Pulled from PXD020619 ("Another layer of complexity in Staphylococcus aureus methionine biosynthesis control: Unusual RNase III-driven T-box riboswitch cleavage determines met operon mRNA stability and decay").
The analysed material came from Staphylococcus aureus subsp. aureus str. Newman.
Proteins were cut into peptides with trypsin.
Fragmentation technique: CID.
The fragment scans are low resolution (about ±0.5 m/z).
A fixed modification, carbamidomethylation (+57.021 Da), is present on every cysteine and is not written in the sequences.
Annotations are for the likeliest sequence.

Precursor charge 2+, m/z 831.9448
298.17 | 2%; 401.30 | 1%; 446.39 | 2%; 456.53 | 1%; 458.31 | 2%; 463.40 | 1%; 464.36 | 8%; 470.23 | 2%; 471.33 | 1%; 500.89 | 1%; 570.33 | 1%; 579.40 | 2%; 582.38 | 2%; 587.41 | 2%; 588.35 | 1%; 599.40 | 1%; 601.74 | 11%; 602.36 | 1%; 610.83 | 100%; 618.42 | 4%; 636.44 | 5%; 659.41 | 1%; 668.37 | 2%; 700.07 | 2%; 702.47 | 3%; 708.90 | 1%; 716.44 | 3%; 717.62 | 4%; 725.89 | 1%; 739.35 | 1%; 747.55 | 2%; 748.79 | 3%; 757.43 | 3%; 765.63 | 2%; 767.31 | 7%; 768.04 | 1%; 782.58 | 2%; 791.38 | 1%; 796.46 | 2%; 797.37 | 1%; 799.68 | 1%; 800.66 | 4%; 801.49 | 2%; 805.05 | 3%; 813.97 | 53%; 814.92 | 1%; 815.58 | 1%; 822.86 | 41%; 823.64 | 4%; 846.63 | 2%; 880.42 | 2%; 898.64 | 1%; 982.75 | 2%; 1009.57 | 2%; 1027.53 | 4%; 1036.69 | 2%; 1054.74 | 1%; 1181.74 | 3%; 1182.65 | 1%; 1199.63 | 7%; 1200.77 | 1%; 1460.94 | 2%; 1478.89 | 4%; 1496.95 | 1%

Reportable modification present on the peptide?
Modified: yes (a heavy SILAC label on K7, a heavy SILAC label on R13 and a heavy SILAC label on R14).

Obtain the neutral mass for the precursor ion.
From (m/z − 1.00728) × 2 we get 1661.875 Da.

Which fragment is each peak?
464.36 [y3 +LR(+10)R(+10)]; 579.40 [y4 +D]; 636.44 [y5 +G]; 765.63 [y6 +E]; 610.83 [y10^2]; 668.37 [y11^2 +D]; 1027.53 [b9]; 1199.63 [b11 +GD]; 1478.89 [b13 +LR(+10)]; 446.39 [y3-18]; 618.42 [y5-18]; 747.55 [y6-18]; 601.74 [y10-18^2]; 782.58 [b7-17]; 880.42 [b8-18]; 1009.57 [b9-18]; 1181.74 [b11-18]; 822.86 [p-18^2]; 1200.77 [b11 isotope]

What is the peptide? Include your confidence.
{"EVVDGYK(+8)VEGDLR(+10)R(+10)": "99%"}

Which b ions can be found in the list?
b9, b11 and b13.

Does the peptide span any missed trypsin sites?
Count: 0.

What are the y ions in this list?
y3, y4, y5, y6, y10 and y11.

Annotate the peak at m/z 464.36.
m/z 464.36 is y3: the last 3 residues (LRR), charge 1+.